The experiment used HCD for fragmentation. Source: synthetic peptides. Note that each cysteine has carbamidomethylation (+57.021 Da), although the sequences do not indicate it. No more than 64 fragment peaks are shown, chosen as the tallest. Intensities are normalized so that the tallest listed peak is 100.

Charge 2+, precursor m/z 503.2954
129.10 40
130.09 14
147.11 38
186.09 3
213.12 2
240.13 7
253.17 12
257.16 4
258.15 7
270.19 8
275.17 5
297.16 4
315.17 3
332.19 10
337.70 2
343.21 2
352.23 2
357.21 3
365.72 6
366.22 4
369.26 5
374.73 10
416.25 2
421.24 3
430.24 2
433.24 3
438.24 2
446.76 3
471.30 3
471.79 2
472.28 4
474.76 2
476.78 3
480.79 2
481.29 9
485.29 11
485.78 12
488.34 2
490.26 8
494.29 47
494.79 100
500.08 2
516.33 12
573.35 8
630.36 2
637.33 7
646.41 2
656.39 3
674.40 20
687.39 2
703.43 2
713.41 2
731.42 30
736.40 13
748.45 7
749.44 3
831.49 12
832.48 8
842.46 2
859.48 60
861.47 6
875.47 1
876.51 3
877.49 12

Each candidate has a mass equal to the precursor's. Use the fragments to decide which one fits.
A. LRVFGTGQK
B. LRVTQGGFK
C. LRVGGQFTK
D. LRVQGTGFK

A, namely LRVFGTGQK. Compare the matched b and y ions: 18 for A, 8 for B, 8 for C and 8 for D.

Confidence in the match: 99%
Peak identities:
129.10,y1-H2O
130.09,y1-NH3
147.11,y1
186.09,internal-GQ
253.17,b2-NH3
257.16,y2-H2O
258.15,y2-NH3
270.19,b2
275.17,y2
315.17,y3-NH3
332.19,y3
337.70,b6 2+
352.23,b3-NH3
357.21,b7-H2O 2+
366.22,b7 2+
369.26,b3
421.24,b8-H2O 2+
430.24,b8 2+
433.24,y4
438.24,y8-NH3 2+
446.76,y8 2+
488.34,a4
490.26,y5
494.29,prec-H2O 2+
494.79,prec-NH3 2+
516.33,b4
573.35,b5
637.33,y6
656.39,b6-H2O
674.40,b6
703.43,a7
713.41,b7-H2O
731.42,b7
736.40,y7
831.49,a8
842.46,b8-NH3
859.48,b8
875.47,y8-NH3